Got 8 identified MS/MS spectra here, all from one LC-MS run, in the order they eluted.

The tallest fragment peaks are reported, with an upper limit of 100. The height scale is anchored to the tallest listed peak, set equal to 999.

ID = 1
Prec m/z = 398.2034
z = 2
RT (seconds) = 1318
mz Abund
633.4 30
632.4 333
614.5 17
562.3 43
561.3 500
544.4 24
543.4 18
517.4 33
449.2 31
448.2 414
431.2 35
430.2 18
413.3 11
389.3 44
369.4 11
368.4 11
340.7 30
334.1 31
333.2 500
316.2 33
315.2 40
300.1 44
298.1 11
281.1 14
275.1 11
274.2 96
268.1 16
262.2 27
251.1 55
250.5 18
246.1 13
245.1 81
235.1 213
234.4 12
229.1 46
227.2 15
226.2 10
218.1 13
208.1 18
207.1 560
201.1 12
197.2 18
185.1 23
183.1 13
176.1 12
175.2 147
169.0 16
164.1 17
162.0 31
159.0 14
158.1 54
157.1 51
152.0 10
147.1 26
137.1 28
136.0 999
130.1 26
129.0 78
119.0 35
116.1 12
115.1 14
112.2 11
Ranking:
- YAIDASR, 95%
Calculated monoisotopic mass: 794.3923 Da
Error: -0.0 ppm
Matched intensity: 61%
Identified fragments: 157.1 is y1-H2O | 158.1 is y1-NH3 | 175.2 is y1 | 207.1 is a2 | 235.1 is b2 | 245.1 is y2-NH3 | 262.2 is y2 | 315.2 is y3-H2O | 333.2 is y3 | 389.3 is p-H2O^2 | 431.2 is y4-NH3 | 448.2 is y4 | 449.2 is y4 isotope | 544.4 is y5-NH3 | 561.3 is y5 | 562.3 is y5 isotope | 632.4 is y6 | 633.4 is y6 isotope

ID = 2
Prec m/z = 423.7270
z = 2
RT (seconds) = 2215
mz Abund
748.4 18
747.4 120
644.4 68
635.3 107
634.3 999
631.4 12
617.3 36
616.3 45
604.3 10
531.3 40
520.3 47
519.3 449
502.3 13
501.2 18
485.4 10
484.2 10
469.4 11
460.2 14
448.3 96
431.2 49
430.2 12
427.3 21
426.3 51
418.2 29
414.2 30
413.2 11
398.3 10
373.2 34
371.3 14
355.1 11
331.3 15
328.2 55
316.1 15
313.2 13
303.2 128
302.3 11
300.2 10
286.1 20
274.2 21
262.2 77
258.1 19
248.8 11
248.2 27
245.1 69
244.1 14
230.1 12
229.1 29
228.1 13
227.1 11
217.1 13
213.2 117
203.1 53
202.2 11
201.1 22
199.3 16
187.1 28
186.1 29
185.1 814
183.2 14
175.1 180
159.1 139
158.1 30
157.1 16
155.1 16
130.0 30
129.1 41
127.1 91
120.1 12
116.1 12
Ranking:
- VIDAWSR, 95%
Calculated monoisotopic mass: 845.4396 Da
Error: -0.1 ppm
Matched intensity: 75%
Identified fragments: 158.1 is y1-NH3 | 159.1 is imm W | 175.1 is y1 | 185.1 is a2 | 213.2 is b2 | 245.1 is y2-NH3 | 262.2 is y2 | 328.2 is b3 | 431.2 is y3-NH3 | 448.3 is y3 | 519.3 is y4 | 520.3 is y4 isotope | 616.3 is y5-H2O | 634.3 is y5 | 635.3 is y5 isotope | 644.4 is a6 | 747.4 is y6 | 748.4 is y6 isotope

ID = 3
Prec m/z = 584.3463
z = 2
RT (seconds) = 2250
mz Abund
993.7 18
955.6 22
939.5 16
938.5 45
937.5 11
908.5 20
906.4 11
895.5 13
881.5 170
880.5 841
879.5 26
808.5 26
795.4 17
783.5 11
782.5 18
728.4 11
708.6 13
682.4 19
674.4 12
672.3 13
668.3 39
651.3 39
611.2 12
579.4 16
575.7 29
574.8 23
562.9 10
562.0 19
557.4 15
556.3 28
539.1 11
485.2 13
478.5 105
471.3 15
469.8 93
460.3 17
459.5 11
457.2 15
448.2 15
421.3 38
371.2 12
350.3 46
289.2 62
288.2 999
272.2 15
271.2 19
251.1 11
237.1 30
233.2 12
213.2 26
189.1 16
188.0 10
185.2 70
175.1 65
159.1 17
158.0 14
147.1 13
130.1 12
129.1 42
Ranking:
- IVPIREGDLR, 85%
Calculated monoisotopic mass: 1166.6772 Da
Error: +0.8 ppm
Matched intensity: 70%
Identified fragments: 175.1 is y1 | 185.2 is a2 | 213.2 is b2 | 288.2 is y2 | 478.5 is y8^2 | 880.5 is b8 | 881.5 is b8 isotope | 938.5 is y8-NH3 | 939.5 is y8-NH3 isotope | 955.6 is y8

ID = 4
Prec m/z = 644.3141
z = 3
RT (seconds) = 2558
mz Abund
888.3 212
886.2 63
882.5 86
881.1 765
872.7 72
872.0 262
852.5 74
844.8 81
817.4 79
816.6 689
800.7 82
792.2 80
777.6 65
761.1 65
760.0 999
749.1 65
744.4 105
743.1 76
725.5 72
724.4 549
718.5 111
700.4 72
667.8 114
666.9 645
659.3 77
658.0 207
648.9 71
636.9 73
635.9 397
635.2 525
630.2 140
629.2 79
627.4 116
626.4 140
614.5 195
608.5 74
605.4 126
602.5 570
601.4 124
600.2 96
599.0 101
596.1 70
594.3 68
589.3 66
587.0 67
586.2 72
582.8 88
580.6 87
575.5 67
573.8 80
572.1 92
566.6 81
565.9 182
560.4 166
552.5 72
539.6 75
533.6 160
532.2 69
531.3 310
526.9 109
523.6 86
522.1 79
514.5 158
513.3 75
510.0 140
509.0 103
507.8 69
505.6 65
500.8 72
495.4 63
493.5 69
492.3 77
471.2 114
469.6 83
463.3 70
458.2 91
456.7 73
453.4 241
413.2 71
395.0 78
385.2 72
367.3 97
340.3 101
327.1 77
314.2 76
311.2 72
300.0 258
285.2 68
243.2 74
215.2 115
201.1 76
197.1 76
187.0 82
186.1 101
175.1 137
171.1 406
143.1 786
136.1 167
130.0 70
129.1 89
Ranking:
- AVELADEGQIPTTC(cam)RDR, 99%
Calculated monoisotopic mass: 1929.9214 Da
Error: -0.5 ppm
Matched intensity: 41%
Identified fragments: 143.1 is a2 | 171.1 is b2 | 175.1 is y1 | 300.0 is b3 | 413.2 is b4 | 453.4 is y7^2 | 510.0 is y8^2 | 573.8 is y9^2 | 602.5 is y10^2 | 666.9 is y11^2 | 724.4 is y12^2 | 760.0 is y13^2 | 816.6 is y14^2 | 881.1 is y15^2

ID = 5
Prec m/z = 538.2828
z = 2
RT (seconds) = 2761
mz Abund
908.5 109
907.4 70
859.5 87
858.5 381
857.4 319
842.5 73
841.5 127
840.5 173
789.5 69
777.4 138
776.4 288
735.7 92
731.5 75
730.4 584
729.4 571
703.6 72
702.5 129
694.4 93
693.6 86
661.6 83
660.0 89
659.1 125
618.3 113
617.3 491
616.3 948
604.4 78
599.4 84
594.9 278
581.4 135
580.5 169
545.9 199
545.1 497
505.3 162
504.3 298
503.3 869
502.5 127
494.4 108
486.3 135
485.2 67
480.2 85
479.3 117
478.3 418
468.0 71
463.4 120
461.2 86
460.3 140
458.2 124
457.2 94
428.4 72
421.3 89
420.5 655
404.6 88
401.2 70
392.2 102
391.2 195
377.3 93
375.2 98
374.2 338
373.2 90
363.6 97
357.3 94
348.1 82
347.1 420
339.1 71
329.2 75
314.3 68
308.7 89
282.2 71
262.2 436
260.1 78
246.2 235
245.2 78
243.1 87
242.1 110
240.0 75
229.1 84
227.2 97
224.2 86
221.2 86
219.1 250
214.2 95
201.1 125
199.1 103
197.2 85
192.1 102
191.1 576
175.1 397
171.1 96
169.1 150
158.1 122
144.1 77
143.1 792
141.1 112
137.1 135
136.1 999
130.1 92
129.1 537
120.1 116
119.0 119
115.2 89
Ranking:
- SMQLLEQAR, 99%
Calculated monoisotopic mass: 1074.5492 Da
Error: +1.7 ppm
Matched intensity: 34%
Identified fragments: 158.1 is y1-NH3 | 175.1 is y1 | 191.1 is a2 | 201.1 is b2-H2O | 219.1 is b2 | 229.1 is y2-NH3 | 246.2 is y2 | 308.7 is y5^2 | 329.2 is b3-H2O | 347.1 is b3 | 374.2 is y3 | 375.2 is y3 isotope | 460.3 is b4 | 485.2 is y4-H2O | 503.3 is y4 | 504.3 is y4 isotope | 616.3 is y5 | 617.3 is y5 isotope | 729.4 is y6 | 840.5 is y7-NH3 | 857.4 is y7

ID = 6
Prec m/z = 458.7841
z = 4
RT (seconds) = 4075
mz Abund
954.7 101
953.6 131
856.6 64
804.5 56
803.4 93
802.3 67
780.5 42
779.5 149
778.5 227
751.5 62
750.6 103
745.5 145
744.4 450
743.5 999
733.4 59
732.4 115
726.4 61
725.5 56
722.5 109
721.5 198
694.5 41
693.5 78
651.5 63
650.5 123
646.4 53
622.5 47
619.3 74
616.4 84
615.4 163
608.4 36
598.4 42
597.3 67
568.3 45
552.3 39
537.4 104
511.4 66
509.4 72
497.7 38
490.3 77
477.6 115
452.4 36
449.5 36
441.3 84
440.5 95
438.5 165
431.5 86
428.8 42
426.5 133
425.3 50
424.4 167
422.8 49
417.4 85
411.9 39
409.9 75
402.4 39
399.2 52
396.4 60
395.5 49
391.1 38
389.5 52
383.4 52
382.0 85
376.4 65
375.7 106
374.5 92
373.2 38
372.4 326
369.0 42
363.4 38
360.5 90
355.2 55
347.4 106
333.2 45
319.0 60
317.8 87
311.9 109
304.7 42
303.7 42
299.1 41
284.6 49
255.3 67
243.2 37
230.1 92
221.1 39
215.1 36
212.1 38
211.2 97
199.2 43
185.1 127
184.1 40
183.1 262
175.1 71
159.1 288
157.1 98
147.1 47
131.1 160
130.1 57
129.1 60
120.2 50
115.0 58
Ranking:
- TGALIRGPIPLPTRIEK, 98%
Calculated monoisotopic mass: 1831.1044 Da
Error: +1.6 ppm
Matched intensity: 32%
Identified fragments: 131.1 is a2 | 147.1 is y1 | 159.1 is b2 | 230.1 is b3 | 372.4 is y6^2 | 431.5 is b9-H2O^2 | 440.5 is b9^2 | 477.6 is y8^2 | 646.4 is y5 | 725.5 is y6-H2O | 743.5 is y6 | 744.4 is y6 isotope | 856.6 is y7 | 953.6 is y8 | 954.7 is y8 isotope

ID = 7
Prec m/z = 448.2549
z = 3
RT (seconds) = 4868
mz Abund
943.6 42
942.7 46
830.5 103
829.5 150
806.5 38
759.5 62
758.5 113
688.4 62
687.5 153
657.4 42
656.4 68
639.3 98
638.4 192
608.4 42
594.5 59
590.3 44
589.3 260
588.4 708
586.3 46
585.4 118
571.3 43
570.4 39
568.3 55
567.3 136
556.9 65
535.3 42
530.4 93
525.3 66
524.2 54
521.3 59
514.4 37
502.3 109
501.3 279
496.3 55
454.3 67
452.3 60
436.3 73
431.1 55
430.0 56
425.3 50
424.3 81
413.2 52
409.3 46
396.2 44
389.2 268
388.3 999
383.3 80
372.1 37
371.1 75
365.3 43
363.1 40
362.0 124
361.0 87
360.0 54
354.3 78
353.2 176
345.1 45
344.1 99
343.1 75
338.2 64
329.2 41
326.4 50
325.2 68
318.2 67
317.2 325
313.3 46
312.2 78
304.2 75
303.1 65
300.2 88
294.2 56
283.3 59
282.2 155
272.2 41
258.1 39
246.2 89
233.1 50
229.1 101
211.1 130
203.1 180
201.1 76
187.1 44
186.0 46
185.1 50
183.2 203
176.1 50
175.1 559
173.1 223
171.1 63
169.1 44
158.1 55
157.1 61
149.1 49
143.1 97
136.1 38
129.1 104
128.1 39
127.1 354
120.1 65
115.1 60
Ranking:
- AMTPLAAVSIAAAR, 99%
Calculated monoisotopic mass: 1341.7439 Da
Error: -0.7 ppm
Matched intensity: 53%
Identified fragments: 175.1 is y1 | 185.1 is b2-H2O | 203.1 is b2 | 229.1 is y2-NH3 | 246.2 is y2 | 300.2 is y3-NH3 | 304.2 is b3 | 317.2 is y3 | 344.1 is y7^2 | 383.3 is b4-H2O | 388.3 is y4 | 389.2 is y4 isotope | 496.3 is b5-H2O | 501.3 is y5 | 502.3 is y5 isotope | 567.3 is b6-H2O | 568.3 is b6-H2O isotope | 570.4 is y6-H2O | 588.4 is y6 | 589.3 is y6 isotope | 638.4 is b7-H2O | 639.3 is b7-H2O isotope | 656.4 is b7 | 687.5 is y7 | 688.4 is y7 isotope | 758.5 is y8 | 759.5 is y8 isotope | 829.5 is y9 | 830.5 is y9 isotope | 942.7 is y10

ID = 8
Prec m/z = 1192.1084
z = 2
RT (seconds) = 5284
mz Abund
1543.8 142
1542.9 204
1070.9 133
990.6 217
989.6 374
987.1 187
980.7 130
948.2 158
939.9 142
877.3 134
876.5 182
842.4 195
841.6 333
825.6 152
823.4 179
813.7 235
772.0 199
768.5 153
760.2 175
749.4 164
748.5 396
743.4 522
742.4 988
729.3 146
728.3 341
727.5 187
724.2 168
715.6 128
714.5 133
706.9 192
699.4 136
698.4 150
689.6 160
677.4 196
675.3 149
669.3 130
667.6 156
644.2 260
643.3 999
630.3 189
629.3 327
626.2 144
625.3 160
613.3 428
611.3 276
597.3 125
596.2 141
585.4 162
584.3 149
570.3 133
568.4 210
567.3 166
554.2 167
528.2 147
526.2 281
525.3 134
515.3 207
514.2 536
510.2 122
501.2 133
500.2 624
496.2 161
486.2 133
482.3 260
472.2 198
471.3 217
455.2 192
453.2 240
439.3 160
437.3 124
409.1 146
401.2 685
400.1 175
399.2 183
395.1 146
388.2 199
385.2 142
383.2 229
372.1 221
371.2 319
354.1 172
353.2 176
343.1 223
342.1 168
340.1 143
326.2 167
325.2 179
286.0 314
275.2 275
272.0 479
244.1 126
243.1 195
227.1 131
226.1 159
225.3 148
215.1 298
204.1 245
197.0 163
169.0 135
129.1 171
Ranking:
- VDGVEIEVPQGATVLQAC(cam)ELAGK, 99%
Calculated monoisotopic mass: 2382.2101 Da
Error: -3.3 ppm
Matched intensity: 37%
Identified fragments: 129.1 is y1-H2O | 197.0 is b2-H2O | 204.1 is y2 | 215.1 is b2 | 272.0 is b3 | 275.2 is y3 | 353.2 is b4-H2O | 371.2 is b4 | 388.2 is y4 | 482.3 is b5-H2O | 500.2 is b5 | 501.2 is b5 isotope | 585.4 is a6 | 613.3 is b6 | 677.4 is y6 | 742.4 is b7 | 743.4 is b7 isotope | 748.5 is y7 | 749.4 is y7 isotope | 772.0 is y15^2 | 823.4 is b8-H2O | 841.6 is b8 | 842.4 is b8 isotope | 876.5 is y8 | 989.6 is y9 | 990.6 is y9 isotope | 1542.9 is y15 | 1543.8 is y15 isotope

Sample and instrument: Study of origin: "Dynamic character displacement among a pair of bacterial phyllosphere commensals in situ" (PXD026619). The study's record names Rhizobium sp. Leaf68 and Sphingomonas sp. Leaf257. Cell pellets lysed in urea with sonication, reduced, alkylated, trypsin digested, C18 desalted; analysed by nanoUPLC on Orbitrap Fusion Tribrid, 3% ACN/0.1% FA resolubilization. The peptides result from digestion with trypsin. The mass spectrometer used was Orbitrap Fusion, with HCD as the fragmentation method. Fragment m/z values are accurate only to about 0.5.